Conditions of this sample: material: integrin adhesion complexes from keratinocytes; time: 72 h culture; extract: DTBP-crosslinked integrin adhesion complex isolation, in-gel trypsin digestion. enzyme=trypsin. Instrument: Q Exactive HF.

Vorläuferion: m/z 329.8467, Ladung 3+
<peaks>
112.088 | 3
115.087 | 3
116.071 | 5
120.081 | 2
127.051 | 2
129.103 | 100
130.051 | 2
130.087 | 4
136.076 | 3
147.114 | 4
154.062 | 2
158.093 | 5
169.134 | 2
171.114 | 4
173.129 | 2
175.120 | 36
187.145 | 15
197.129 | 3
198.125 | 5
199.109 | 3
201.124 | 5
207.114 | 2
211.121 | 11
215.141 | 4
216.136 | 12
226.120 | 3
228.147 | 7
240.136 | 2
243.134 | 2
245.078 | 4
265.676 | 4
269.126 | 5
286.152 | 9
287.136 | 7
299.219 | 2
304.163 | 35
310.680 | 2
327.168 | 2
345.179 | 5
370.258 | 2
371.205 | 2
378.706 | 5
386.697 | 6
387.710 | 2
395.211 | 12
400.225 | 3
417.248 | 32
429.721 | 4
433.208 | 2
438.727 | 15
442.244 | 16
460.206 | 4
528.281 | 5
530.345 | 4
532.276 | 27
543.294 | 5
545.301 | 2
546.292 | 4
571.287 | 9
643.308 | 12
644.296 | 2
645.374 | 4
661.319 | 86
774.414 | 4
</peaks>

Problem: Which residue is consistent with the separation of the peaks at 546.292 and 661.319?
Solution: Here the gap is 115.027, a match for aspartate (D) with its residue mass of 115.027.

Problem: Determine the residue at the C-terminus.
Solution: R, that is, arginine.

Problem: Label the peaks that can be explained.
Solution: imm(R-NH3) (112.088); y1-NH3 (158.093); y1 (175.120); b2-NH3 (211.121); internal EL-CO (215.141); b2 (228.147); internal EL (243.134); internal DE (245.078); y2-H2O (286.152); y2-NH3 (287.136); a3 (299.219); y2 (304.163); internal RVD (371.205); y3-NH3 (400.225); y3 (417.248); b4 (442.244); y4-H2O (528.281); a5 (543.294); y4 (546.292); b5 (571.287); y5-H2O (643.308); y5-NH3 (644.296); y5 (661.319)

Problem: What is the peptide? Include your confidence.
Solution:
#1 ARVDELER | 99%

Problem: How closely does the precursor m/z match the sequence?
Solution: Referenced to the computed m/z of 329.8454, the error is +3.8 ppm.

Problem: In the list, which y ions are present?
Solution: y1, y2, y3, y4 and y5.

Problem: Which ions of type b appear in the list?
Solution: b2, b4 and b5.